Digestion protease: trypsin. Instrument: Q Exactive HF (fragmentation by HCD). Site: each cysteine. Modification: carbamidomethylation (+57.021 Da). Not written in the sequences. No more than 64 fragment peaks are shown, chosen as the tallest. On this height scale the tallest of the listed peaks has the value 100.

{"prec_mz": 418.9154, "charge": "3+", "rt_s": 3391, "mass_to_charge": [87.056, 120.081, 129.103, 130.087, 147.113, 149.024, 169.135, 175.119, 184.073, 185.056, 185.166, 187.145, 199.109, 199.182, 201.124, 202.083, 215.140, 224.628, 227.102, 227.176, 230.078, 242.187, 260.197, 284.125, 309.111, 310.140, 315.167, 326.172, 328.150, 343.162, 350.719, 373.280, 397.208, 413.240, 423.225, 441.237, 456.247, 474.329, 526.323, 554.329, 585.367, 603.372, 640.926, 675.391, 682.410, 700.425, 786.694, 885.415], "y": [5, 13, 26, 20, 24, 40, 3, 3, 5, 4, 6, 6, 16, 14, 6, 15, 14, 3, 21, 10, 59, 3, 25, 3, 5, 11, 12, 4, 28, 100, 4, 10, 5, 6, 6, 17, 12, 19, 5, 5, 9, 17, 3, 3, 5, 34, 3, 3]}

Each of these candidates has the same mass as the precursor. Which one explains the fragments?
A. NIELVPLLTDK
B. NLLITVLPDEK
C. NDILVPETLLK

Answer: C
For the b and y ions, the match counts are 1 for A, 1 for B and 11 for C.

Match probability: 99%
Fragment assignments:
- a1, 87.06
- y1-H2O, 129.10
- y1-NH3, 130.09
- y1, 147.11
- y3^2, 187.15
- internal-PE-CO, 199.11
- internal-IL-CO, 199.18
- a2, 202.08
- internal-TL, 215.14
- internal-PE, 227.10
- internal-IL, 227.18
- b2, 230.08
- y2-H2O, 242.19
- y2, 260.20
- internal-PET-H2O, 310.14
- a3, 315.17
- internal-VPE, 326.17
- internal-PET, 328.15
- b3, 343.16
- y6^2, 350.72
- y3, 373.28
- prec-NH3^3, 413.24
- internal-PETL, 441.24
- b4, 456.25
- y4, 474.33
- y5-H2O, 585.37
- y5, 603.37
- y6-H2O, 682.41
- y6, 700.43